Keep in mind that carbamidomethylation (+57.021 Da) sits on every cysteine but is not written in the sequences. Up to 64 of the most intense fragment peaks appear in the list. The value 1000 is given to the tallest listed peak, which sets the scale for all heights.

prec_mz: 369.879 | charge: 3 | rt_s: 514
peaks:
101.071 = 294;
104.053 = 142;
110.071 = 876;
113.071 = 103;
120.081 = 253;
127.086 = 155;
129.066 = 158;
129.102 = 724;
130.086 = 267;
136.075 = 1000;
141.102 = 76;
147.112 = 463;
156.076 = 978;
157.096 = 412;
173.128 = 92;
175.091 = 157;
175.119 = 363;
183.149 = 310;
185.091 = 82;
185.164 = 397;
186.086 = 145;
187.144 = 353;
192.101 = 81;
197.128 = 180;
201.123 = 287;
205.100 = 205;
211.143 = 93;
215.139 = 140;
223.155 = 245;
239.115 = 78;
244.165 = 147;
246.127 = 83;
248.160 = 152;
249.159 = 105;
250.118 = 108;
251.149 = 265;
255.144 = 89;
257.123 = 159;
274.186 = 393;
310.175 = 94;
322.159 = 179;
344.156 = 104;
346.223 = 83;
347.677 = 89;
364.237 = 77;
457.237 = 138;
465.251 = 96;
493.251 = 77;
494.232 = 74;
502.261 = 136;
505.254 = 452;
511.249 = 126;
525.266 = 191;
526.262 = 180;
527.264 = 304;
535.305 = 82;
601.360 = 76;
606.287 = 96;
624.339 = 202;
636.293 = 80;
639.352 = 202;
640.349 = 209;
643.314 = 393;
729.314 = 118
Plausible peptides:
* AGQIVGQAHVK (strong)
Modified residues: none
Formula: C48H82N16O14
Matched intensity: 22%
Bonds covered: 4 of 10
Precursor neutral mass: 1106.615 Da
Ions assigned: imm H (110.071), y1-H2O (129.102), y1 (147.112), a2 (101.071), y1-NH3 (130.086), y6 (639.352), b3 (257.123), b2 (129.066), b3-H2O (239.115)

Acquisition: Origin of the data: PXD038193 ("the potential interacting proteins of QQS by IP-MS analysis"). The sample was taken from Arabidopsis thaliana. Sample details: material: anthers; time: flower stage 12-15; genotype: wild type; extract: anti-FLAG immunoprecipitation. Proteolysis: trypsin. Instrument and fragmentation method: LTQ, HCD.